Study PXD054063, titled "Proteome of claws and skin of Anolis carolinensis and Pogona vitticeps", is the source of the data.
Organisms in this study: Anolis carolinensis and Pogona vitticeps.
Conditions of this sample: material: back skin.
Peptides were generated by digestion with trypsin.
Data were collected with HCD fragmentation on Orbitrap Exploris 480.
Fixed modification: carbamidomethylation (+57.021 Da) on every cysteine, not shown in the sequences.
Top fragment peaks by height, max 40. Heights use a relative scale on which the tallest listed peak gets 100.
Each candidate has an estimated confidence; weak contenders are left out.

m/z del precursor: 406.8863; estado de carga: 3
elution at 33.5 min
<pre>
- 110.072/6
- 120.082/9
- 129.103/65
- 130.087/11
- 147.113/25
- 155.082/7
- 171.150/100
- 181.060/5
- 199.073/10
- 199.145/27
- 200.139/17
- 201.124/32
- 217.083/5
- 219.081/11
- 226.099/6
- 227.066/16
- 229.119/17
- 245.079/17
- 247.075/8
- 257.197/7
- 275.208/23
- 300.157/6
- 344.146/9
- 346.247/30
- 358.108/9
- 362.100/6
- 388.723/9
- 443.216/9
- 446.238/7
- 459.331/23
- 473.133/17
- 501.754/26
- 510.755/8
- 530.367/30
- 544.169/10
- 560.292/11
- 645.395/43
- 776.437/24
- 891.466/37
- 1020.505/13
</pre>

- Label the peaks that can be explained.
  {"147.113": "y1+", "275.208": "y2+", "346.247": "y3+", "459.331": "y4+", "530.367": "y5+", "645.395": "y6+", "776.437": "y7+", "388.723": "y7++", "891.466": "y8+", "446.238": "y8++", "1020.505": "y9+", "510.755": "y9++", "560.292": "y10++", "199.145": "b2+", "443.216": "b4+", "129.103": "y1-H2O+", "130.087": "y1-NH3+", "257.197": "y2-H2O+", "501.754": "y9-H2O++", "171.150": "a2+", "200.139": "int. AK", "201.124": "int. VE-CO", "217.083": "int. ED-CO", "219.081": "int. DM-CO", "227.066": "int. ED-H2O", "229.119": "int. VE", "245.079": "int. ED", "247.075": "int. DM", "300.157": "int. DAL", "344.146": "int. VED"}

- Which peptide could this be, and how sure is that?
  VVEDMDALAKK, probability 99%

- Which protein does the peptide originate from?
  Alpha-fetoprotein-like (LOC110089918, A0A6J0V7Y0, Pogona vitticeps), residues 68 to 78.

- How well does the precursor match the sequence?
  From the calculated m/z, 406.8848, an error of +3.7 ppm follows.

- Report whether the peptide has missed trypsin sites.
  1 missed, following K10.